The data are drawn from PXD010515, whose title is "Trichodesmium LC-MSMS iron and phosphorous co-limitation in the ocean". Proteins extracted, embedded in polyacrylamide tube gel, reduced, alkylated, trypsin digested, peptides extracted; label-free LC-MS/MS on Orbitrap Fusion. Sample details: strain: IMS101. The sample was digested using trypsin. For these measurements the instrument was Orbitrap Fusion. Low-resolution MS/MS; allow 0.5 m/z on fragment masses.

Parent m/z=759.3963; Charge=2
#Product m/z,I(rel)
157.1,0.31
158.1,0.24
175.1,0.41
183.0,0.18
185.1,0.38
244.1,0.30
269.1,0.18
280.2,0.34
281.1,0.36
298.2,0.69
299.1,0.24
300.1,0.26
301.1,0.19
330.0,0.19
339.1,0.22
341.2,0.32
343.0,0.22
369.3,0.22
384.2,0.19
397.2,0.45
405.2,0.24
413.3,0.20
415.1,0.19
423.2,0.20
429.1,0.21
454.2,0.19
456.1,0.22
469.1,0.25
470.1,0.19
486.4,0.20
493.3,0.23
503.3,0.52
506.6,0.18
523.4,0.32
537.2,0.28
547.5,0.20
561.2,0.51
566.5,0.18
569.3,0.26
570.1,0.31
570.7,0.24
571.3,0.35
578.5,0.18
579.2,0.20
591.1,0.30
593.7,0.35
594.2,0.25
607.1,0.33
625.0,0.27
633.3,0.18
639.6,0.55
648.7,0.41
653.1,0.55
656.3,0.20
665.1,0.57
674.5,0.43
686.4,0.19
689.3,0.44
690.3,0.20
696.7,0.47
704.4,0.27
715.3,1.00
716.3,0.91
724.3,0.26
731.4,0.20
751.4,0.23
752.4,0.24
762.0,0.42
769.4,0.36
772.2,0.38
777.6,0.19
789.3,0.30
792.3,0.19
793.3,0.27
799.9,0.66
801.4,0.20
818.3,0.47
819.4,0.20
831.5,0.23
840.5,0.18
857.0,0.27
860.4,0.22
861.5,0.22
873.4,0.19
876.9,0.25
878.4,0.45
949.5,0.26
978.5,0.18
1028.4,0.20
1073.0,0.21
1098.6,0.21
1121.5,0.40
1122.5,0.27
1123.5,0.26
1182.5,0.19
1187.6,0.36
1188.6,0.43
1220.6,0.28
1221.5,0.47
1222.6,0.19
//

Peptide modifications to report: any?
The answer is no.

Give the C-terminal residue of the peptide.
Lysine, i.e. K.

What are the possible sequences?
SPIVGSVYPDQEVK
Confidence: very strong, 99%

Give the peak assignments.
157.1  a2
185.1  b2
280.2  b3-H2O
298.2  b3
369.3  a4
397.2  b4
454.2  b5
503.3  y4
561.2  y10(2+)
715.3  y6
860.4  y7-H2O
878.4  y7
1121.5  y10
1122.5  y10 iso1
1220.6  y11